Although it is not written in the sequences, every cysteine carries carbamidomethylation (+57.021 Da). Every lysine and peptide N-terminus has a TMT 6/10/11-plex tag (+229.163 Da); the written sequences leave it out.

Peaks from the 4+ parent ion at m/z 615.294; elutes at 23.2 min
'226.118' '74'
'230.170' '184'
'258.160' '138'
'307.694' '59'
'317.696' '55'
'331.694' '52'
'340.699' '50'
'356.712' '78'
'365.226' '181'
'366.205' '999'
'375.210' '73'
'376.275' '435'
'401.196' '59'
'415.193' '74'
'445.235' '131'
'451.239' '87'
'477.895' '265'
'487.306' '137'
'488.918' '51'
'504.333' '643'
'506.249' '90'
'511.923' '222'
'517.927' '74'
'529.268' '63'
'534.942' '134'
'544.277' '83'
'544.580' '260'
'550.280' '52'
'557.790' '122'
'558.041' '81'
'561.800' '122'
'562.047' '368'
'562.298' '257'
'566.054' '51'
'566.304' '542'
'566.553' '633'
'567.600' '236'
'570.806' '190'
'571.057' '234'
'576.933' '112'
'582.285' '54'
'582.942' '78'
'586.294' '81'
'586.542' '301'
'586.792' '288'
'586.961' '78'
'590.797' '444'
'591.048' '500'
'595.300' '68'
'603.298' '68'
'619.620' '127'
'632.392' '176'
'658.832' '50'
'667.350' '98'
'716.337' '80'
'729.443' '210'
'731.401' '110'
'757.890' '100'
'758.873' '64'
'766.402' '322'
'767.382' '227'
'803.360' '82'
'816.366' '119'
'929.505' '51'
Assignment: ERFS(+79.97)PPRHDMS(+79.97)PQQK - 99%
Elemental formula: C94[13C]8H164N28[15N]2O34P2S | Theoretical neutral mass: 2457.1431 Da | Bonds covered: 9 of 14 | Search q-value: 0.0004 | Residues whose order the peaks leave open: E1-R2, P5-H8, M10-S11
What each peak is:
'226.118' '74' int PQ
'230.170' '184' intact tag
'258.160' '138' b2 2+
'307.694' '59' n/a
'317.696' '55' n/a
'331.694' '52' b3 2+
'340.699' '50' n/a
'356.712' '78' y4-NH3 2+
'365.226' '181' y4 2+
'366.205' '999' b4-H3PO4 2+
'375.210' '73' n/a
'376.275' '435' y1
'401.196' '59' n/a
'415.193' '74' b4 2+
'445.235' '131' n/a
'451.239' '87' n/a
'477.895' '265' b9 3+
'487.306' '137' y2-NH3
'488.918' '51' n/a
'504.333' '643' y2
'506.249' '90' int PRHD
'511.923' '222' n/a
'517.927' '74' n/a
'529.268' '63' n/a
'534.942' '134' n/a
'544.277' '83' n/a
'544.580' '260' n/a
'550.280' '52' n/a
'557.790' '122' n/a
'558.041' '81' n/a
'561.800' '122' n/a
'562.047' '368' n/a
'562.298' '257' n/a
'566.054' '51' n/a
'566.304' '542' n/a
'566.553' '633' n/a
'567.600' '236' n/a
'570.806' '190' n/a
'571.057' '234' n/a
'576.933' '112' n/a
'582.285' '54' n/a
'582.942' '78' n/a
'586.294' '81' n/a
'586.542' '301' n/a
'586.792' '288' n/a
'586.961' '78' n/a
'590.797' '444' p-H3PO4 4+
'591.048' '500' p-H3PO4 4+ iso1
'595.300' '68' n/a
'603.298' '68' int PPRHD
'619.620' '127' n/a
'632.392' '176' y3
'658.832' '50' b8 2+
'667.350' '98' b9-H3PO4 2+
'716.337' '80' b9 2+
'729.443' '210' y4
'731.401' '110' b4-H3PO4
'757.890' '100' n/a
'758.873' '64' n/a
'766.402' '322' y11-H3PO4 2+
'767.382' '227' n/a
'803.360' '82' n/a
'816.366' '119' b11-H3PO4 2+
'929.505' '51' y6-H3PO4

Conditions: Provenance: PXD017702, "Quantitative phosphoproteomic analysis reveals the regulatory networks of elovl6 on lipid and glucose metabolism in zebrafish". The sample was obtained from Danio rerio. Conditions of this sample: material: liver; extract: IMAC phosphopeptide enrichment; tmt mix: wild type and elovl6 knockout livers. Digest: trypsin. Tandem mass spectra were obtained on Q Exactive Plus by means of HCD fragmentation.